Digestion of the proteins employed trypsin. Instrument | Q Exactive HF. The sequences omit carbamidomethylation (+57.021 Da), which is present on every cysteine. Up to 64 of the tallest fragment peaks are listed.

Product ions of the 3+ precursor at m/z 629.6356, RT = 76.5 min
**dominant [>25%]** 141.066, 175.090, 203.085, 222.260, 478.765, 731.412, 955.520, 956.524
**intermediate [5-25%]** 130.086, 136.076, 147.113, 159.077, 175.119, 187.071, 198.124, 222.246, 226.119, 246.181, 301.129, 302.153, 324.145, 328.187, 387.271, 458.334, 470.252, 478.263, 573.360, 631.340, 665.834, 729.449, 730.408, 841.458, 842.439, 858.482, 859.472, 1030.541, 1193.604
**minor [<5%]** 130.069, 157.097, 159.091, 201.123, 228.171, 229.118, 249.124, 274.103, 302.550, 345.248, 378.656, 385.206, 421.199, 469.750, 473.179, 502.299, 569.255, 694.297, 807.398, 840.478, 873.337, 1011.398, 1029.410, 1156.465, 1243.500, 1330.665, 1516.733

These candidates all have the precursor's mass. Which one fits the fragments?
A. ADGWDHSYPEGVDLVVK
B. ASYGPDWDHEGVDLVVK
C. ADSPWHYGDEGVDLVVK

Option C. Matched ions (b and y): 9 for A, 9 for B and 16 for C.

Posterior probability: 99%
Labelled peaks: y1 at 147.11, y2 at 246.18, y3 at 345.25, y4 at 458.33, y5 at 573.36, y7 at 729.45, y10 at 1030.54, y11 at 1193.60, y12 at 1330.67, y12 2+ at 665.83, y13 at 1516.73, y14 2+ at 807.40, b2 at 187.07, b3 at 274.10, b6 at 694.30, b9 at 1029.41, y1-NH3 at 130.09, y2-H2O at 228.17, y8-H2O at 840.48, y8-NH3 at 841.46, y9-H2O 2+ at 478.26, b9-H2O at 1011.40, a2 at 159.08, int VDL at 328.19, int GVDL at 385.21, int PWH at 421.20, int HYGD at 473.18, imm Y at 136.08, imm W at 159.09